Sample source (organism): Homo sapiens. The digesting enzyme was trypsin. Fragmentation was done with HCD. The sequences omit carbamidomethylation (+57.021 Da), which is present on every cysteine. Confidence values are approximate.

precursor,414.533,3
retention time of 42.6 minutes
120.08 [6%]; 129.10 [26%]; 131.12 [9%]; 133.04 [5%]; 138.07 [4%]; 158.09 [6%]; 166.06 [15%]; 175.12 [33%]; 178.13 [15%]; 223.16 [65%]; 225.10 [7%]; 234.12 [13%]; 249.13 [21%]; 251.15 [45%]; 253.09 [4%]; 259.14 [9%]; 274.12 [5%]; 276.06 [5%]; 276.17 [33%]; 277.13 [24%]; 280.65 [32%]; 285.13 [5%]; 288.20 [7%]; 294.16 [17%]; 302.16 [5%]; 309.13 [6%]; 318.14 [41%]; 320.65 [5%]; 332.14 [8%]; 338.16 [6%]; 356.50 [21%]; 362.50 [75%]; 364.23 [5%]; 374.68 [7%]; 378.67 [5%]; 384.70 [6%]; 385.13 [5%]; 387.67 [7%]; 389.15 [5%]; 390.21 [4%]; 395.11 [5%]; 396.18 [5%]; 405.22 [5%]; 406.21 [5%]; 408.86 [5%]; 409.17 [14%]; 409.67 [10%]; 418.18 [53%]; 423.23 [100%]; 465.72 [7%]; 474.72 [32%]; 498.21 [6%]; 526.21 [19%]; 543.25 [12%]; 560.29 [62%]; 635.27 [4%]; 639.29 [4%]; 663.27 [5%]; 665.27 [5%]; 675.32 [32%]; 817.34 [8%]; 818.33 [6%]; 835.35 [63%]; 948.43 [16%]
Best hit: (+43.01)-LHICDHFTR, probability 0.99
PTMs: carbamylation on the N-terminus; Theoretical neutral mass: 1240.5771 Da; Protein match: Zinc finger CCCH-type antiviral protein 1 (ZC3HAV1, Q7Z2W4); Precursor neutral mass: 1240.577 Da
Peaks accounted for: 120.08 is imm F, 129.10 is a1, 133.04 is imm C(cam), 158.09 is y1-NH3, 175.12 is y1, 223.16 is int. HI-CO, 225.10 is int. DH-CO, 251.15 is int. HI, 253.09 is int. DH, 259.14 is y2-NH3, 274.12 is int. IC, 276.06 is int. CD, 276.17 is y2, 280.65 is y4²⁺, 285.13 is int. HF, 294.16 is b2, 338.16 is y5²⁺, 362.50 is y8³⁺, 389.15 is int. ICD, 405.22 is y3-H2O, 406.21 is y3-NH3, 408.86 is p-NH3³⁺, 409.17 is y6-H2O²⁺, 409.67 is y6-NH3²⁺, 418.18 is y6²⁺, 423.23 is y3, 465.72 is y7-H2O²⁺, 474.72 is y7²⁺, 526.21 is int. HICD, 543.25 is y8²⁺, 560.29 is y4, 675.32 is y5, 817.34 is y6-H2O, 818.33 is y6-NH3, 835.35 is y6, 948.43 is y7